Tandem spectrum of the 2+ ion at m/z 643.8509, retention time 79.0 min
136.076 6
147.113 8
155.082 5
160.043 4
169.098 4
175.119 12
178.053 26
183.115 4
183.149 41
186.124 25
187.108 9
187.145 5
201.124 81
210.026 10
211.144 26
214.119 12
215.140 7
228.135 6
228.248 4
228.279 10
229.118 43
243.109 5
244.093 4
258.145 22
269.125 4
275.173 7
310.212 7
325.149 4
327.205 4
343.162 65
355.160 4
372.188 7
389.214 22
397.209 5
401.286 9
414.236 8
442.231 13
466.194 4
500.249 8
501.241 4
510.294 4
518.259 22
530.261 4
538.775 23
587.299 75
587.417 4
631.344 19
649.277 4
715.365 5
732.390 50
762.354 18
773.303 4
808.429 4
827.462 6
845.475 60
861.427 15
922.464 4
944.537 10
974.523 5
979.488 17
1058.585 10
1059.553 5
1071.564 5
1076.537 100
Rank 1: DLNVLTIENQK, high
Formula: C55H95N15O20 | Calculated monoisotopic mass: 1285.6878 Da | Matched intensity: 52% | Cleavages seen: 9 of 10 | Stretches of unproven order: D1-L2
What each peak is: y1 = 147.113, internal NV-CO = 186.124, internal LT-CO = 187.145, a2 = 201.124, internal NV = 214.119, internal LT = 215.140, internal LN = 228.135, b2 = 229.118, internal NQ = 243.109, internal EN = 244.093, y2-NH3 = 258.145, y2 = 275.173, b3-H2O = 325.149, internal LNV = 327.205, b3 = 343.162, y3-NH3 = 372.188, y3 = 389.214, y7-H2O^2 = 414.236, b4 = 442.231, y4-H2O = 500.249, y4 = 518.259, y5 = 631.344, y6-NH3 = 715.365, y6 = 732.390, y7-H2O = 827.462, y7 = 845.475, y8 = 944.537, y9 = 1058.585

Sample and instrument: Species sampled: Temnothorax nylanderi. The proteins had been digested by trypsin. Data were collected with HCD fragmentation on Q Exactive HF.